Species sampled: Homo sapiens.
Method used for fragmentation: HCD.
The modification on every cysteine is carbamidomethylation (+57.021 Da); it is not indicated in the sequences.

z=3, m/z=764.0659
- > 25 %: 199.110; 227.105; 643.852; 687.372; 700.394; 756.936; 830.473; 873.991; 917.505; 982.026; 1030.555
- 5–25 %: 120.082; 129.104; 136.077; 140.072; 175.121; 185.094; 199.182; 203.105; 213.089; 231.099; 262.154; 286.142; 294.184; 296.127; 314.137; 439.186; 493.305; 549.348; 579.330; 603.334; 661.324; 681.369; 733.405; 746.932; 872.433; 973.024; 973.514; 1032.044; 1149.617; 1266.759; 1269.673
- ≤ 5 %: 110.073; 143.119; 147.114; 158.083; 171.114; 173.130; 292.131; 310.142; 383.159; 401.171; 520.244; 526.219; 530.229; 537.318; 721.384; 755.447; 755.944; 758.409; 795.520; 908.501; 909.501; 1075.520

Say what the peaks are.
175.121 -> y1 +R, 603.334 -> y5, 493.305 -> y8(2+) +IIR, 579.330 -> y10(2+) +GD, 643.852 -> y11(2+) +E, 700.394 -> y12(2+) +I, 756.936 -> y13(2+) +L, 830.473 -> y14(2+) +F, 873.991 -> y15(2+) +S, 917.505 -> y16(2+) +S, 982.026 -> y17(2+) +E, 1030.555 -> y18(2+) +P, 687.372 -> y18(3+), 231.099 -> b2 +ET, 1269.673 -> y11-NH3, 908.501 -> y16-H2O(2+), 973.024 -> y17-H2O(2+), 973.514 -> y17-NH3(2+), 213.089 -> b2-H2O, 310.142 -> b3-H2O, 439.186 -> b4-H2O, 526.219 -> b5-H2O, 203.105 -> a2, 171.114 -> internal TP-CO, 185.094 -> internal PS, 199.110 -> internal TP, 227.105 -> internal PE, 286.142 -> internal GDI, 296.127 -> internal PES-H2O, 314.137 -> internal PES, 401.171 -> internal PESS, 661.324 -> internal PESSFL, 120.082 -> Imm-F

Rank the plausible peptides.
ETPESSFLIEGDIIRPSPFR (firm, 99%)